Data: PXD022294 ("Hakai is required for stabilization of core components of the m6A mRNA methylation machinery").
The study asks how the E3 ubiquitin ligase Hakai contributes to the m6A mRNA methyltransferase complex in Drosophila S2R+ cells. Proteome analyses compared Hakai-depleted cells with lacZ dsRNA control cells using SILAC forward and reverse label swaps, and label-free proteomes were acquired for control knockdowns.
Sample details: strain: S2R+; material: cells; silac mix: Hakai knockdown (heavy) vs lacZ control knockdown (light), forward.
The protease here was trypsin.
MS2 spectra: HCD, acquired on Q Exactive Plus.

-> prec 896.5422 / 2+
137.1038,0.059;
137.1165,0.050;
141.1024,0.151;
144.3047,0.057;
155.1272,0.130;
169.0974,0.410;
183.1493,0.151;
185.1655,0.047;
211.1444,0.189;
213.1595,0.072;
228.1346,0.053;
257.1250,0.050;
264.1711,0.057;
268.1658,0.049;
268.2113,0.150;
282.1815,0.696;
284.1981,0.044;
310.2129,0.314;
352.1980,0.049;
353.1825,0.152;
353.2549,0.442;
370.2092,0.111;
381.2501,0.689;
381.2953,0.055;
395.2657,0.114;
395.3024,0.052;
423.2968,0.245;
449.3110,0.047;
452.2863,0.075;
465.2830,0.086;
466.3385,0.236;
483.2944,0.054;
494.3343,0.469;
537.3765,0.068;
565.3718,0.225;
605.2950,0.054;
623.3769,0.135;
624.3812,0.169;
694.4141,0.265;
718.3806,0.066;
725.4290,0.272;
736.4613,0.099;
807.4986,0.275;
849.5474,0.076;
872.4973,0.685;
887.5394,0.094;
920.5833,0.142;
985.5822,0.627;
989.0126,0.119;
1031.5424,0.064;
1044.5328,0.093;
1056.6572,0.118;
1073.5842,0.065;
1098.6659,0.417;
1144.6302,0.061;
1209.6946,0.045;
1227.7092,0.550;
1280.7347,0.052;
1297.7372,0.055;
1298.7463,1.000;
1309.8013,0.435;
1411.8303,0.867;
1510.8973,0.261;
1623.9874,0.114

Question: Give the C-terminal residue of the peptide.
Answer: The residue is lysine (K).

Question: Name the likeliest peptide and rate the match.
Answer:
- APLVLAELLFTENIIK(+8) - firm, 99%

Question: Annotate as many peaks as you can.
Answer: 1298.7463 -> y11, 1411.8303 -> y12, 282.1815 -> b3, 381.2501 -> b4, 872.4973 -> y7, 985.5822 -> y8, 1227.7092 -> y10, 494.3343 -> b5, 353.2549 -> a4, 1098.6659 -> y9, 169.0974 -> b2, 310.2129 -> internal PLV, 807.4986 -> b8, 725.4290 -> y6, 694.4141 -> b7, 1510.8973 -> y13, 423.2968 -> internal PLVL, 466.3385 -> a5, 565.3718 -> b6, 211.1444 -> internal PL, 624.3812 -> y5, 183.1493 -> internal PL-CO, 141.1024 -> a2, 268.2113 -> y2, 920.5833 -> b9, 623.3769 -> internal PLVLAE, 155.1272 -> y1, 1623.9874 -> y14, 887.5394 -> parent-H2O^2, 213.1595 -> internal LV, 537.3765 -> a6, 264.1711 -> b3-H2O, 1297.7372 -> b12, 381.2953 -> y3, 228.1346 -> internal NI, 1280.7347 -> y11-H2O, 137.1165 -> y1-H2O, 185.1655 -> internal LV-CO, 1209.6946 -> y10-H2O, 284.1981 -> internal VLA

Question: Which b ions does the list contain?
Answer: b2, b3, b4, b5, b6, b7, b8, b9 and b12.

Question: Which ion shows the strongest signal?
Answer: The ion at m/z 1298.7463 is y11, corresponding to the last 11 residues (AELLFTENIIK), charge 1+.